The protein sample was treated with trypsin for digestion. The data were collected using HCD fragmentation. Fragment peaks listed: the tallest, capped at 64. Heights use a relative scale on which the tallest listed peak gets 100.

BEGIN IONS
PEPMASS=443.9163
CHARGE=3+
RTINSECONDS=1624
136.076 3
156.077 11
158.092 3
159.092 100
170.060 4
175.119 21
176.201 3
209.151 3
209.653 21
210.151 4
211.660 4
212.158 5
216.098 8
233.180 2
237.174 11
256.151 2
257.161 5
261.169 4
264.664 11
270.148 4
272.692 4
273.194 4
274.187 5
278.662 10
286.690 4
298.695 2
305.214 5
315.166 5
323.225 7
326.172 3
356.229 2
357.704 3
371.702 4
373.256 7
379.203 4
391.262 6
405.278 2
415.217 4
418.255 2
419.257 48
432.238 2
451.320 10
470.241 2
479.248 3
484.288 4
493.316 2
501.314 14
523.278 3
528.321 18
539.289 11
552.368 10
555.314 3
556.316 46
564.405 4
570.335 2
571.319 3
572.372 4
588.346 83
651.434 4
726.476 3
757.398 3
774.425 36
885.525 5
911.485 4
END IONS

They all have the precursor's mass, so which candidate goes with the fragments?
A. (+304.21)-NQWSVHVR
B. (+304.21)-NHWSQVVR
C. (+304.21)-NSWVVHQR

Option: B; peptide: (+304.21)-NHWSQVVR.

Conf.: 0.99
Explained peaks: y1+ at 175.119; y2+ at 274.187; y3+ at 373.256; y4+ at 501.314; y5+ at 588.346; y6+ at 774.425; y7+ at 911.485; b1+ at 419.257; b2+ at 556.316; b2++ at 278.662; b3++ at 371.702; b4++ at 415.217; b5++ at 479.248; y1-NH3+ at 158.092; y2-NH3+ at 257.161; y3-NH3+ at 356.229; y4-NH3+ at 484.288; y5-H2O+ at 570.335; y5-NH3+ at 571.319; y6-NH3+ at 757.398; y6-NH3++ at 379.203; b2-NH3+ at 539.289; b2-NH3++ at 270.148; b5-H2O++ at 470.241; a1+ at 391.262; a2+ at 528.321; SQ internal at 216.098; SQV internal at 315.166; immonium W at 159.092; intact tag at 305.214